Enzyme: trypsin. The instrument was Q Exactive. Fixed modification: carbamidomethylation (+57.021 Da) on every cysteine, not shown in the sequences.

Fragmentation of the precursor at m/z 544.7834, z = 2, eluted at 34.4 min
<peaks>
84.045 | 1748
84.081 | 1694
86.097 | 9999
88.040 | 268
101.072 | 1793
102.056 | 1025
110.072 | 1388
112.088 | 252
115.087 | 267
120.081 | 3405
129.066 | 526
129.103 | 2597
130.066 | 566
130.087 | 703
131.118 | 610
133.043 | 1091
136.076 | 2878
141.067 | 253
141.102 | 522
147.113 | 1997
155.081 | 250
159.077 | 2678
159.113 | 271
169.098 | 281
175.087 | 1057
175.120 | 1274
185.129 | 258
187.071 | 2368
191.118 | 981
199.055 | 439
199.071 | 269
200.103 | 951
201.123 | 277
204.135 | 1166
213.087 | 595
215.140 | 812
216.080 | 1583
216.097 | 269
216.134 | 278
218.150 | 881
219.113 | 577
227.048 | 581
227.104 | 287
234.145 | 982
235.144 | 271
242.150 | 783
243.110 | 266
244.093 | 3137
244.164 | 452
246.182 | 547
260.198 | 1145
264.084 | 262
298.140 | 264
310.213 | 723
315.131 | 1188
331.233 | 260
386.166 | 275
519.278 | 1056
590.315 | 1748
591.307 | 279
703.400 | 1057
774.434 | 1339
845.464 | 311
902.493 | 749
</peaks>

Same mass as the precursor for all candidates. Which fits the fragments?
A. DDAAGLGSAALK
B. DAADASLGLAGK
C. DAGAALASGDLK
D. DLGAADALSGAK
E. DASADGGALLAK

DAGAALASGDLK, listed as C.

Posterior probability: 99%
Fragment annotation:
  147.113 y1
  260.198 y2
  519.278 y5
  590.315 y6
  703.400 y7
  774.434 y8
  902.493 y10
  187.071 b2
  244.093 b3
  315.131 b4
  386.166 b5
  129.103 y1-H2O
  130.087 y1-NH3
  88.040 a1
  159.077 a2
  216.097 a3
  101.072 int(AG-CO)
  129.066 int(AG)
  185.129 int(AL)
  200.103 int(AGA)
  84.081 Imm-K-NH3
  86.097 Imm-L/I